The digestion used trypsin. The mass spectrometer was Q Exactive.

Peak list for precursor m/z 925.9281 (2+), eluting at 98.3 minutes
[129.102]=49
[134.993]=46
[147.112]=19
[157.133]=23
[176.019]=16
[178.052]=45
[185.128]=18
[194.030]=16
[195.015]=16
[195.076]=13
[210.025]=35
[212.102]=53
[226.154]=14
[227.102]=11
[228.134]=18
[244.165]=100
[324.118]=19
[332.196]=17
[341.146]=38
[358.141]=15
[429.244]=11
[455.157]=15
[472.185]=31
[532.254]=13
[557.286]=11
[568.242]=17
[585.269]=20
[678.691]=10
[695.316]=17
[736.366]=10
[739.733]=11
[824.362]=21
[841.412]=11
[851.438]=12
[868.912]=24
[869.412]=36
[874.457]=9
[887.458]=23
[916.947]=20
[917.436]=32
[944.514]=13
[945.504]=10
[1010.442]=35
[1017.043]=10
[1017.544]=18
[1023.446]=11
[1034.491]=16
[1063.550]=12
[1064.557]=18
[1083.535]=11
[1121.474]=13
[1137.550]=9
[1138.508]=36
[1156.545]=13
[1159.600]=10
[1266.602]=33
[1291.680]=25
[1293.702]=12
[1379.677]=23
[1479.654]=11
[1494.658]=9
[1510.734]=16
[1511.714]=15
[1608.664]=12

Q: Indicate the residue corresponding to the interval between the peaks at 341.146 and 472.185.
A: A gap of 131.039 fits methionine (M), residue mass 131.040.

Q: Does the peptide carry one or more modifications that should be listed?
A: No reportable modification.

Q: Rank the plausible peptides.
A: NPEMLKQWEYCGQPK
P(correct): 0.99

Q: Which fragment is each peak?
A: 147.112 is y(1) | 244.165 is y(2) | 429.244 is y(4) | 532.254 is y(5) | 695.316 is y(6) | 824.362 is y(7) | 1010.442 is y(8) | 1138.508 is y(9) | 1266.602 is y(10) | 1379.677 is y(11) | 1510.734 is y(12) | 868.912 is y(14)^2 | 212.102 is b(2) | 341.146 is b(3) | 472.185 is b(4) | 585.269 is b(5) | 841.412 is b(7) | 1156.545 is b(9) | 1479.654 is b(12) | 129.102 is y(1)-H2O | 226.154 is y(2)-H2O | 1121.474 is y(9)-NH3 | 195.076 is b(2)-NH3 | 324.118 is b(3)-NH3 | 455.157 is b(4)-NH3 | 568.242 is b(5)-NH3 | 227.102 is int(PE) | 358.141 is int(PEM) | 869.412 is y(14)^2 iso1

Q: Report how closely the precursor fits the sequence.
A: Since the calculated m/z is 925.9318, the error works out to -4.0 ppm.

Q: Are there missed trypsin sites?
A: Uncut after K6; total 1.

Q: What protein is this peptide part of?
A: Peptidyl-tRNA hydrolase 2, mitochondrial (PTRH2, Q9Y3E5, Homo sapiens), residues 101 to 115.

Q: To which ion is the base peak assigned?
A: The ion y(2) accounts for m/z 244.165: the last 2 residues (PK), charge 1+.